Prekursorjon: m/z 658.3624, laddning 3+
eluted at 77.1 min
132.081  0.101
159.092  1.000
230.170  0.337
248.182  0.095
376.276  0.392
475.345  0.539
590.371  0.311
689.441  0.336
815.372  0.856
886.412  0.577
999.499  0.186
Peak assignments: 376.276 = y_1 | 475.345 = y_2 | 590.371 = y_3 | 689.441 = y_4 | 815.372 = b_7 | 886.412 = b_8 | 999.499 = b_9 | 159.092 = Imm-W | 230.170 = tag ion
Top candidate: [+229.1629]-DGPGGSDALWVVDVK[+229.1629] [99%]
Mods: a TMT 6/10/11-plex tag on the N-terminus and a TMT 6/10/11-plex tag on K15
Theoretical neutral mass: 1972.0671 Da
Precursor error: -0.9 ppm
Matched intensity: 96%
Cleavages seen: 7 of 14
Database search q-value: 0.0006
Precursor neutral mass: 1972.065 Da

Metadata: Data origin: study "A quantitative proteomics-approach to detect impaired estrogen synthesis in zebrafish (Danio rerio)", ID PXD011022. The biological material was derived from Danio rerio. Experimental condition: material: liver; time: 21 days exposure. Enzyme used for proteolysis: trypsin. The experiment used Q Exactive as its mass spectrometer.